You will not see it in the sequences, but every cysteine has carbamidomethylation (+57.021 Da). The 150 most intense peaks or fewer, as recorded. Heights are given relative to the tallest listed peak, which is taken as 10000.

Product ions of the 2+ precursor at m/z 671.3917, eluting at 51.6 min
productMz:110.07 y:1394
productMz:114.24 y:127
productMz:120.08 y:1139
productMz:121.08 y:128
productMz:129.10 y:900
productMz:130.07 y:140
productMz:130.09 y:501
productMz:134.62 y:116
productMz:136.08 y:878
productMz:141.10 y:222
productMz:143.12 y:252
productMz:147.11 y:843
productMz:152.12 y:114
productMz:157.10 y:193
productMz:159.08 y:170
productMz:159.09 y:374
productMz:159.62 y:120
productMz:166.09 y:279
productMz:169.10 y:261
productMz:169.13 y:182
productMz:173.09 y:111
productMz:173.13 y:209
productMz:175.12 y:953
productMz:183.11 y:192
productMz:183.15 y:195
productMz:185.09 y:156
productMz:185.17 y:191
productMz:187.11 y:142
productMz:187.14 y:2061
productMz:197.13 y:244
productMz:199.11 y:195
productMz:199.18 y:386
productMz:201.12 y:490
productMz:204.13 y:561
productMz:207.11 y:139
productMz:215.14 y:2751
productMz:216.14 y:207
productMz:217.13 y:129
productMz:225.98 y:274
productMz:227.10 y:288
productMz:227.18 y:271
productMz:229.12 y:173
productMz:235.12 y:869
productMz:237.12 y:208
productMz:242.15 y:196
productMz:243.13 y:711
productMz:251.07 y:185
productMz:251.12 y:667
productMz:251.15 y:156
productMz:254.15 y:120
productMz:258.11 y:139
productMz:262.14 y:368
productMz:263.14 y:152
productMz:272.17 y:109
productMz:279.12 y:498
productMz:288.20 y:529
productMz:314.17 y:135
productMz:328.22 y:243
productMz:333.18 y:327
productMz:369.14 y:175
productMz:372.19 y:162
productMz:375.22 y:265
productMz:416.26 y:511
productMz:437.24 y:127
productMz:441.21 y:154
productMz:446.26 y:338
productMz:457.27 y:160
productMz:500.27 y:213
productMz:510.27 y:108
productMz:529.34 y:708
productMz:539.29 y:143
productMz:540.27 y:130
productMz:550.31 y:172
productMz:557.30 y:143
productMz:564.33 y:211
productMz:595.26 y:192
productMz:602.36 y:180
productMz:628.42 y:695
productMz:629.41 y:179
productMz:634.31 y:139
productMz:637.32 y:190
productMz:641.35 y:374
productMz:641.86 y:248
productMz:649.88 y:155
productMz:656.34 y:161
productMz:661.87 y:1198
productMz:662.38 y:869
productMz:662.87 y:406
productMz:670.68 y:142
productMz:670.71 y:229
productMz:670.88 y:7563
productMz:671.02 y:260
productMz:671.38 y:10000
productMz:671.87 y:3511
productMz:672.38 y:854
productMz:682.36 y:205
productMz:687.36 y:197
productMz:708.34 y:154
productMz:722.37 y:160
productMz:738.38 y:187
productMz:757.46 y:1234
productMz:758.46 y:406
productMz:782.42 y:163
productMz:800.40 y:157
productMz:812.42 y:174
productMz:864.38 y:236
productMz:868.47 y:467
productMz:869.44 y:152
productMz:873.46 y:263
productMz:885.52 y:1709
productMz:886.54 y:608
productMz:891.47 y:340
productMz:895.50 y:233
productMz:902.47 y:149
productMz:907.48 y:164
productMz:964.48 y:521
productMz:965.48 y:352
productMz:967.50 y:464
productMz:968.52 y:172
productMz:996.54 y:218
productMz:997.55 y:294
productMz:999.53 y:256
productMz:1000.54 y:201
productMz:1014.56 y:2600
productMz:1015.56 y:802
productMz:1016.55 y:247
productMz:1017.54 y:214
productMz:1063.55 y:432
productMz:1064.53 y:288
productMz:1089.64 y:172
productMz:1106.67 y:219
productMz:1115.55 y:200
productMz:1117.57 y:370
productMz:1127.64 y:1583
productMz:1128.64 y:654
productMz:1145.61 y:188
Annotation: [(215.14, "b2"), (1014.56, "y8"), (187.14, "a2"), (885.52, "y7"), (1127.64, "y9"), (757.46, "y6"), (175.12, "y1"), (1015.56, "y8 13C"), (529.34, "y4"), (628.42, "y5"), (288.20, "y2"), (416.26, "y3"), (758.46, "y6 13C"), (197.13, "b2-H2O"), (328.22, "b3"), (564.33, "y9++"), (216.14, "b2 13C"), (457.27, "b4")]
Rank 1: TLIEQEVLQIR
Confidence: 99%
Mods: none
Chemical formula: C59H104N16O19
Theoretical neutral mass: 1340.7664 Da
Precursor error: +1.8 ppm
Explained intensity: 24%
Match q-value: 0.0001

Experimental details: Sample: Scophthalmus maximus. Conditions of this sample: material: liver lipid droplets; time: 48 hours post-injection; treatment: PBS injection (control). Protease used: trypsin. The fragmentation method was HCD, and the measurements were made on Q Exactive HF.